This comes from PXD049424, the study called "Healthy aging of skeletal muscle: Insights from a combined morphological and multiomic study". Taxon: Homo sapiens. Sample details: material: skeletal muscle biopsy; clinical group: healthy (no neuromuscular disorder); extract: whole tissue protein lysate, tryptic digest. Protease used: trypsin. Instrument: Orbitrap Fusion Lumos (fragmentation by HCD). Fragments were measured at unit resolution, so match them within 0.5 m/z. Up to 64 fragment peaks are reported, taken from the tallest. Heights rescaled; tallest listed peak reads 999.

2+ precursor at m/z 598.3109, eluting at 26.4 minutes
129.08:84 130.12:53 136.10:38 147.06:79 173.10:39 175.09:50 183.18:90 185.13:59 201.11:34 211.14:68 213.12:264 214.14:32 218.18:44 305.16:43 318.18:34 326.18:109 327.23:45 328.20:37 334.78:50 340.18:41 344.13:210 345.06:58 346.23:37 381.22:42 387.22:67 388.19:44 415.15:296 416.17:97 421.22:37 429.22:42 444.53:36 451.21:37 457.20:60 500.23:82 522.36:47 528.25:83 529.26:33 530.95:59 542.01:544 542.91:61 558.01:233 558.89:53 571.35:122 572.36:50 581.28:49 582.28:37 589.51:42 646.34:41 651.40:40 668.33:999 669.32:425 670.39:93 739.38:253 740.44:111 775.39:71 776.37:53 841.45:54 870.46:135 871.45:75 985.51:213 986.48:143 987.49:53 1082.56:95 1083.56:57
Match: IPDMAPPQQAK (near certain)
Molecular formula: C52H86N14O16S
Calculated monoisotopic mass: 1194.6067 Da
Bond coverage: 9 of 10
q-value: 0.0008
Protein: Myomesin-2 (MYOM2, P54296)
Organism: Homo sapiens
Peak annotations: y6 (668.33), y10++ (542.01), y6 isotope (669.32), y7 (739.38), y9 (985.51), y9 isotope (986.48), y8 (870.46), y5 (571.35), y7 isotope (740.44), b3 (326.18), y10 (1082.56), a2 (183.18), y1-H2O (129.08), b5 (528.25), a5 (500.23), y1 (147.06), y8 isotope (871.45), b2 (211.14), y10 isotope (1083.56), y5 isotope (572.36), y6++ (334.78), y2 (218.18), a4 (429.22), y6-NH3 (651.40), y3 (346.23), y2-NH3 (201.11), b5 isotope (529.26)